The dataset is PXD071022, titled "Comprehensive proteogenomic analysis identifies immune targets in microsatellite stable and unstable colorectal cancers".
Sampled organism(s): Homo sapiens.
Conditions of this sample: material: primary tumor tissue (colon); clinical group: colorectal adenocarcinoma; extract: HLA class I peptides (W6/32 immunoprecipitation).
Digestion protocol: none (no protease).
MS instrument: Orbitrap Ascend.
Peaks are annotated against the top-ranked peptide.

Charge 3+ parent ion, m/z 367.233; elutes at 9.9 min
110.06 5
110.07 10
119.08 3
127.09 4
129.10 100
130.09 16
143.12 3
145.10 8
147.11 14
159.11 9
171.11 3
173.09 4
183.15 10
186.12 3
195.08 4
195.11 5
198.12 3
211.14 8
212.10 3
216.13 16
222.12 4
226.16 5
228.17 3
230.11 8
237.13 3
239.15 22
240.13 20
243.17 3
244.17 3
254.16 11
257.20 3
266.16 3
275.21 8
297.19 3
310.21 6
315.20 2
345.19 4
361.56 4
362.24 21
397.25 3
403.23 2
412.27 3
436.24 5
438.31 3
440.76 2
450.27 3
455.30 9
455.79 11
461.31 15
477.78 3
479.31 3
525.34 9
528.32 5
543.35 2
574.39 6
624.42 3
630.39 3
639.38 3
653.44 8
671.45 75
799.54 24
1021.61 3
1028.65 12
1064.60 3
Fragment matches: y1-H2O (129.10), y1-NH3 (130.09), a2 (145.10), y1 (147.11), b2 (173.09), int. PL-CO (183.15), int. SK-H2O (198.12), int. PL (211.14), int. TQ-H2O (212.10), int. SK (216.13), int. KP (226.16), int. TQ (230.11), y2-H2O (257.20), y2 (275.21), int. VSK-H2O (297.19), int. PLV (310.21), int. VSK (315.20), prec-NH3³⁺ (361.56), y3 (362.24), int. PLVS (397.25), int. KPLV (438.31), y8-H2O²⁺ (455.30), y8-NH3²⁺ (455.79), y4 (461.31), int. PLVSK (525.34), y5 (574.39), b6 (639.38), y6-H2O (653.44), y6 (671.45), y7 (799.54), y9 (1028.65)
Match: ATQKPLVSKK
Estimated confidence: 0.99
Close rivals: nothing close
Cleavages seen: 9 of 9 | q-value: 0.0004 | Protein match: Ladinin-1 (LAD1, O00515) | Species: Homo sapiens | Neutral mass: 1098.677 Da